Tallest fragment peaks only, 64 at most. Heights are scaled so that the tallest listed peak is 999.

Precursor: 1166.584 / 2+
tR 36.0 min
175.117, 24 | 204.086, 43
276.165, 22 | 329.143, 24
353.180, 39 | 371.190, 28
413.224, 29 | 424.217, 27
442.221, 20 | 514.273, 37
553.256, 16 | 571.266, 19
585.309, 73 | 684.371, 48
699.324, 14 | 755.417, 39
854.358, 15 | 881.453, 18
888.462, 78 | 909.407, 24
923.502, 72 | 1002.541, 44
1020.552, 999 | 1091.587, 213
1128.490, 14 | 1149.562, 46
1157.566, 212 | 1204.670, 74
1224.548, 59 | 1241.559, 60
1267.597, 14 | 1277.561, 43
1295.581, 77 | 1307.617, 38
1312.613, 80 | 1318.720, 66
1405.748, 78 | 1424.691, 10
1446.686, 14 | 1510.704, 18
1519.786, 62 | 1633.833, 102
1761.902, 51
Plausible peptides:
  ELQAEQNNSNLAPPAAVATHTR	high
PTMs: none | Formula: C97H158N32O35 | Matched intensity: 90% | Bond coverage: 18 of 21 | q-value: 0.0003 | Residues the ladder does not order: E1-Q3, P14-A15
Peak annotations: y1 = 175.117, y2 = 276.165, internal-QAE = 329.143, b3-H2O = 353.180, b3 = 371.190, y3 = 413.224, b4-H2O = 424.217, b4 = 442.221, y4 = 514.273, b5-H2O = 553.256, b5 = 571.266, y5 = 585.309, y6 = 684.371, b6 = 699.324, y7 = 755.417, y17++ = 881.453, b8-H2O = 909.407, y9 = 923.502, y10-H2O = 1002.541, y10 = 1020.552, y11 = 1091.587, b10 = 1128.490, precursor-H2O++ = 1157.566, y12 = 1204.670, b11-NH3 = 1224.548, b11 = 1241.559, b12-NH3 = 1295.581, b12 = 1312.613, y13 = 1318.720, y14 = 1405.748, y15 = 1519.786, y16 = 1633.833, y17 = 1761.902

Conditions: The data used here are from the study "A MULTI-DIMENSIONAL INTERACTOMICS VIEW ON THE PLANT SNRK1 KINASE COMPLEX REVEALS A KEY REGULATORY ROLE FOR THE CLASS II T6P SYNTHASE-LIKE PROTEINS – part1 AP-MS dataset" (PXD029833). Sample origin: Arabidopsis thaliana. For digestion, trypsin was used.